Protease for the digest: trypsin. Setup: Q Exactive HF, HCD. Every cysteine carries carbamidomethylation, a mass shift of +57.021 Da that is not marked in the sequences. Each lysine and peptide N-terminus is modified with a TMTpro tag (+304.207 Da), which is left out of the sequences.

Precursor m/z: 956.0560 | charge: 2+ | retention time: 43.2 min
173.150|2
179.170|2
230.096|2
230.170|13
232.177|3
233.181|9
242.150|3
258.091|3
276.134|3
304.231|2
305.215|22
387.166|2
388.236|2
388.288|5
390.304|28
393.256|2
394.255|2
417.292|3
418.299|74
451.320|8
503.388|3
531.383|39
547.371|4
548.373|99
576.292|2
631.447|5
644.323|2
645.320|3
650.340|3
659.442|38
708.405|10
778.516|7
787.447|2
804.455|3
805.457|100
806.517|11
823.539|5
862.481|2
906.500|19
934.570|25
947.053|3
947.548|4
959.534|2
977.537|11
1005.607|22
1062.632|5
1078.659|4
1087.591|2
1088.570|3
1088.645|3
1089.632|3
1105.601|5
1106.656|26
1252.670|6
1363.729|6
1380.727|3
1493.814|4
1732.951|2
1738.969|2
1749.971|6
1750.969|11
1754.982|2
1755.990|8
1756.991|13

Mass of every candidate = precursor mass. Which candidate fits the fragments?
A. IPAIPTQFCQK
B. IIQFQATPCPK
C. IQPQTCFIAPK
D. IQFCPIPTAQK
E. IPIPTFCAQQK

Choice B, IIQFQATPCPK. b and y ion matches: 3 for A, 18 for B, 5 for C, 3 for D and 3 for E.

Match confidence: 99%
Fragment annotation: 805.457: y_4+, 548.373: y_2+, 418.299: b_1+, 531.383: b_2+, 659.442: b_3+, 390.304: a_1+, 1106.656: b_7+, 934.570: b_5+, 1005.607: b_6+, 305.215: whole tag, 906.500: y_5+, 977.537: y_6+, 806.517: b_4+, 708.405: y_3+, 451.320: y_1+, 778.516: a_4+, 1252.670: y_8+, 1363.729: b_9+, 1105.601: y_7+, 631.447: a_3+, 947.548: precursor-NH3++, 1493.814: y_10+, 1078.659: a_7+, 947.053: precursor-H2O++, 1380.727: y_9+, 276.134: int(QF), 258.091: int(PC), 503.388: a_2+, 1088.645: b_7-H2O+, 1089.632: b_7-NH3+, 1088.570: y_7-NH3+, 242.150: int(IQ), 1087.591: y_7-H2O+, 787.447: y_4-H2O+, 230.096: int(PC-CO), 959.534: y_6-H2O+